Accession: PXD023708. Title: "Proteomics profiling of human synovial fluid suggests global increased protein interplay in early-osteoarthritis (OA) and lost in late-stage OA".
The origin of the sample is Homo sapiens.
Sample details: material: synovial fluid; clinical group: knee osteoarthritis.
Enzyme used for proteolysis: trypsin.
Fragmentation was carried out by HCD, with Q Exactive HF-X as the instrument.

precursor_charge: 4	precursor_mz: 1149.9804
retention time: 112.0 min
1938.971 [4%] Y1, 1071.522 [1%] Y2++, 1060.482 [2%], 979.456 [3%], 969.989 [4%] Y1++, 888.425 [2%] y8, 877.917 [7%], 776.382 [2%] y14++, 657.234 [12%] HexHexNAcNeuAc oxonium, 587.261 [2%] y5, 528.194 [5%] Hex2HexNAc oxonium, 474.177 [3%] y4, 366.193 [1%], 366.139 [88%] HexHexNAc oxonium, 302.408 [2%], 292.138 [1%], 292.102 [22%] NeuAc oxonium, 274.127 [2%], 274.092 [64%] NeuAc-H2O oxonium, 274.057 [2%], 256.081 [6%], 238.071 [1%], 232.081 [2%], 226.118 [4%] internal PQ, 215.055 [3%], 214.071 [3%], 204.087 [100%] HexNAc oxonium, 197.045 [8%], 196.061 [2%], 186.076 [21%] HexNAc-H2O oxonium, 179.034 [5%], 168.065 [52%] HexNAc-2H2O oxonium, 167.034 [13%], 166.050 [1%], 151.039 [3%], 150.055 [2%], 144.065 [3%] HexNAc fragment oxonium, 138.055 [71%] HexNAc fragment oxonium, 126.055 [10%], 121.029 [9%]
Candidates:
* ALPQPQN[Glycan:HexNAc5Hex6NeuAc3]VTSLLGC[Carbamidomethyl]TH, probability 90%
Modified residues: an N-glycan of composition HexNAc5Hex6NeuAc3 on N7 and carbamidomethylation on C14 | Formula: C183H298N30O103S | Monoisotopic mass: 4595.8724 Da | Mass error: +4.4 ppm | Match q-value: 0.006 | Protein: Hemopexin (HPX, P02790) | Residues: 447-462 | Taxon: Homo sapiens